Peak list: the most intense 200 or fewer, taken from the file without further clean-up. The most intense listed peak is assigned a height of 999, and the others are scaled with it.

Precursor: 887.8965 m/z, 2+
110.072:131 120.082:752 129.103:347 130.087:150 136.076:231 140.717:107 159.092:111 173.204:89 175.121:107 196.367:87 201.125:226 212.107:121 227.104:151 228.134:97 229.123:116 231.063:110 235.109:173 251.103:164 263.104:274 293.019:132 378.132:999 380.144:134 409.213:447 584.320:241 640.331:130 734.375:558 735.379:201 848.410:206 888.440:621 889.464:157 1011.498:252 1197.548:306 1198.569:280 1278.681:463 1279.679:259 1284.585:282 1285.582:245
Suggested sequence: FDDLSGEYNPEVFDK
Estimated probability: 0.99
Formula: C80H111N17O29
Calculated mass: 1773.7734 Da
Explained intensity: 62%
Bonds covered: 8 of 14
Precursor neutral mass: 1773.778 Da
Peak annotations:
- 120.082: F immonium
- 129.103: y1-H2O
- 130.087: y1-NH3
- 136.076: Y immonium
- 201.125: internal-LS
- 227.104: internal-PE
- 231.063: internal-DD
- 235.109: a2
- 263.104: b2
- 378.132: b3
- 409.213: y3
- 734.375: y6
- 735.379: y6 isotope
- 848.410: y7
- 1011.498: y8
- 1197.548: y10
- 1284.585: y11
- 1285.582: y11 isotope

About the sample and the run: Enzymatic digestion was performed using trypsin. MS/MS on Orbitrap Fusion Lumos, fragmentation by HCD.